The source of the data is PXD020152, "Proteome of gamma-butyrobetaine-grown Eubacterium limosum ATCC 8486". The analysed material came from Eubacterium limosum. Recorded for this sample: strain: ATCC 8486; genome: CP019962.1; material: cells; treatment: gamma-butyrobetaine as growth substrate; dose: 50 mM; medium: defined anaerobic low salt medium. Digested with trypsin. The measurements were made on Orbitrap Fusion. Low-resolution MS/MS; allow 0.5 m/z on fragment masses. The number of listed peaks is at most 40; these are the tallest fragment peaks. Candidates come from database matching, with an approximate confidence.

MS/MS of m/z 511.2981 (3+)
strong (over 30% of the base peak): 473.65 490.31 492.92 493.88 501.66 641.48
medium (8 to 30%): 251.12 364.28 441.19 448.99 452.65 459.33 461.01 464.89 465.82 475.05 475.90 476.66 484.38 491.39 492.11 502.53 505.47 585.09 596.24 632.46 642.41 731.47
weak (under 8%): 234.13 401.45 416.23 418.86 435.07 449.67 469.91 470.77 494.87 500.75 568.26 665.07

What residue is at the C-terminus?
Lysine [K].

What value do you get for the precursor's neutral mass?
1530.872 Da, where the mass equals 3 times (m/z − 1.00728).

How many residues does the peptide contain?
It contains 14 residues.

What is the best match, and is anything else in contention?
IHIHTAKPGM[Oxidation]IIGK
Assignment confidence: secure, 99%
Lower-ranked matches: none

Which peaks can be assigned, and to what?
| m/z | ion |
|---|---|
| 731.47 | y7 |
| 585.09 | y11++ |
| 641.48 | y12++ |
| 473.65 | y13+++ |
| 251.12 | b2 |
| 364.28 | b3 |
| 401.45 | b7++ |
| 449.67 | b8++ |
| 665.07 | b12++ |
| 505.47 | precursor-H2O+++ |

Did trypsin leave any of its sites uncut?
The peptide contains none.

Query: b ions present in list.
b2, b3, b7, b8 and b12.